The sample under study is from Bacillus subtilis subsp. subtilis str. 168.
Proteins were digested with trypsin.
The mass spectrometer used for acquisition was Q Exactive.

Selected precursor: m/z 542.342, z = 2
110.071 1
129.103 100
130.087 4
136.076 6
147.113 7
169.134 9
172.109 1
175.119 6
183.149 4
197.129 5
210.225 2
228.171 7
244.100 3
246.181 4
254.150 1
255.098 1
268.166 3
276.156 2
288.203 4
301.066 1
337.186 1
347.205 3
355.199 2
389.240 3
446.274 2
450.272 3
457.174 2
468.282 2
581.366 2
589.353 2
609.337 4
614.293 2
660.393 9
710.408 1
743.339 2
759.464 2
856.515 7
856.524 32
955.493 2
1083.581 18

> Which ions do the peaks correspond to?
147.113: y1; 276.156: y2; 389.240: y3; 589.353: y5; 660.393: y6; 759.464: y7; 856.515: y8; 228.171: b2; 129.103: y1-H2O; 130.087: y1-NH3

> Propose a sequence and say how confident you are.
VKPVASILEK - near certain

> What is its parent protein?
GTP pyrophosphokinase YjbM (yjbM, O31611), residues 47 to 56.

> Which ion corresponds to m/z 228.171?
m/z 228.171 represents b2, namely the first 2 residues (VK), charge 1+.

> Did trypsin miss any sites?
No missed cleavages.

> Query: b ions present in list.
b2.